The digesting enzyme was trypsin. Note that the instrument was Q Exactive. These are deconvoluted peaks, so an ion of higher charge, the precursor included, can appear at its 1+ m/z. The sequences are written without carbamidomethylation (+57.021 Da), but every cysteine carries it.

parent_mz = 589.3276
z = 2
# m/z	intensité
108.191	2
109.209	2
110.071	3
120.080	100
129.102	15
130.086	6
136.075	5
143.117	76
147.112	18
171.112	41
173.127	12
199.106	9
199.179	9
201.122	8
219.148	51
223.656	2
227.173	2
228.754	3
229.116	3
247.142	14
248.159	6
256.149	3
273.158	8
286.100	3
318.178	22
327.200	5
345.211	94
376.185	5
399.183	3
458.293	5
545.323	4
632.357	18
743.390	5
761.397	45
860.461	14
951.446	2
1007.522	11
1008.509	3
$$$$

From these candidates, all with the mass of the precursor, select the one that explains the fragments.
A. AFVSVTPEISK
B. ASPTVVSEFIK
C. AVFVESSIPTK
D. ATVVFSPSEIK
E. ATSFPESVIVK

The answer is C, AVFVESSIPTK. A count of matched b and y ions gives 3 for A, 1 for B, 11 for C, 1 for D and 1 for E.

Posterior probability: 99%
Labelled peaks: y(1) 147.11, y(2) 248.16, y(3) 345.21, y(4) 458.29, y(5) 545.32, y(6) 632.36, y(7) 761.40, y(8) 860.46, y(9) 1007.52, b(2) 171.11, b(3) 318.18, y(1)-H2O 129.10, y(1)-NH3 130.09, y(3)-H2O 327.20, y(7)-H2O 743.39, a(2) 143.12, SI-CO internal 173.13, PT internal 199.11, SI internal 201.12, VF-CO internal 219.15, VE internal 229.12, VF internal 247.14, FVE internal 376.19, imm. F 120.08